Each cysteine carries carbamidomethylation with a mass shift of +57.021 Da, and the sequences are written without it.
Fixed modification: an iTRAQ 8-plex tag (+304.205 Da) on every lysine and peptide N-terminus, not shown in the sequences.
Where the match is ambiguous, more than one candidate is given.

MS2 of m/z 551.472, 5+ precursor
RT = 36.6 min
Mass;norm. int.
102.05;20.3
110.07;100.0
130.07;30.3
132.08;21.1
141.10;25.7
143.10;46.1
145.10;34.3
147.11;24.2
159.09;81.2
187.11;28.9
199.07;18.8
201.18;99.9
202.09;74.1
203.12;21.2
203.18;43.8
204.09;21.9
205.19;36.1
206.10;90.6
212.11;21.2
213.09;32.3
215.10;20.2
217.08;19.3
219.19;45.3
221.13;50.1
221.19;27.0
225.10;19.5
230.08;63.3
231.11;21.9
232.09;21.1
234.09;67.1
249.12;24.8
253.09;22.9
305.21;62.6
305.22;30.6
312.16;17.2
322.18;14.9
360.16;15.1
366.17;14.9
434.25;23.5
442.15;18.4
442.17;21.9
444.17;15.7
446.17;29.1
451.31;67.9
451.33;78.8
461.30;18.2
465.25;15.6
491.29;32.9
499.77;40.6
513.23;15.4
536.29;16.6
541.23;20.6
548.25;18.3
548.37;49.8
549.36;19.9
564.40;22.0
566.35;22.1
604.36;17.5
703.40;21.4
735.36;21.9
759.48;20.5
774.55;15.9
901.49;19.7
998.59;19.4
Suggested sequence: WEDEFTFMLDHPPTHDK [fairly high]
Modified residues: only the fixed ones
Theoretical neutral mass: 2752.3417 Da
Share of listed intensity explained: 24%
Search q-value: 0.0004
From protein: Synaptotagmin (Ahy_A03g016421, A0A445E374)
Location: 462-478
Species: Arachis hypogaea
Precursor neutral mass: 2752.324 Da
Order not fixed by the main ion series: E2-D3, E4-H11, P13-T14
Fragment ions:
ion	m/z
immonium H	110.07
immonium W	159.09
y1	451.33
tag ion	305.21
y6(2+)	499.77
b1	491.29
y2	566.35
b3	735.36
y3	703.40
immonium E	102.05
y5	901.49

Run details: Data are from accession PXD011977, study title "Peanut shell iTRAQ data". Species of origin: Arachis hypogaea. Experimental condition: run type: fraction series; material: shell; extract: high-pH reversed-phase peptide fraction; itraq channels: mixed treatment conditions. Digestion: trypsin. Instrument used: TripleTOF 5600.